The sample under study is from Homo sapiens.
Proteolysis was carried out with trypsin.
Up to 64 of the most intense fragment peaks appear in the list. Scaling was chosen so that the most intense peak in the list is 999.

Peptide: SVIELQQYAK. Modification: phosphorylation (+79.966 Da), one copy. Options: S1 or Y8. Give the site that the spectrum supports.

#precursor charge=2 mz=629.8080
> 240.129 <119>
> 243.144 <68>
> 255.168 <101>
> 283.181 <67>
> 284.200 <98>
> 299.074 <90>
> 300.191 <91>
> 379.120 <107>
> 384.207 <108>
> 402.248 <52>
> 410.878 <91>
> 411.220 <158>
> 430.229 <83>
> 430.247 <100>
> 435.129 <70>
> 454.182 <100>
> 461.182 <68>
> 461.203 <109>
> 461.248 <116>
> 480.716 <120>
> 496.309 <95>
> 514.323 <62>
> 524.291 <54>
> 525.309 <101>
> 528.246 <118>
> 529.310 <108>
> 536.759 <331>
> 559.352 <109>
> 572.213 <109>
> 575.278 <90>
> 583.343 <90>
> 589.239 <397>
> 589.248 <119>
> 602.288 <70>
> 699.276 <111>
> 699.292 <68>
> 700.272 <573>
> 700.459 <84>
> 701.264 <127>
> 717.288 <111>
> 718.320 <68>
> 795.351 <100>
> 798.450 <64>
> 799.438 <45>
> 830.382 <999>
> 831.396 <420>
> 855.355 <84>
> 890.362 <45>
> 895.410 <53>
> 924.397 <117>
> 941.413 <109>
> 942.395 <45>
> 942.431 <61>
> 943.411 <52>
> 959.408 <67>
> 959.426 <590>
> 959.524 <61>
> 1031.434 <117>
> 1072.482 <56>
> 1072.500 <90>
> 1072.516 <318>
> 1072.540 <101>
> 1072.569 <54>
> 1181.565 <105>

The residue carrying it is Y8: SVIELQQY[Phospho]AK. What is seen for y4 at 589.239, y6 at 830.382 and y7 at 959.426 fits Y8 and does not fit S1.

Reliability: firm, 99%
Labelled peaks: y3 at 461.182, y4 at 589.239, y5 at 717.288, y6 at 830.382, y7 at 959.426, y8 at 1072.500, y8^2 at 536.759, b3 at 300.191, b7 at 798.450, y4-NH3 at 572.213, y5-NH3 at 700.272, y7-H2O at 941.413, y7-NH3 at 942.395, y8-NH3^2 at 528.246, b4-H2O at 411.220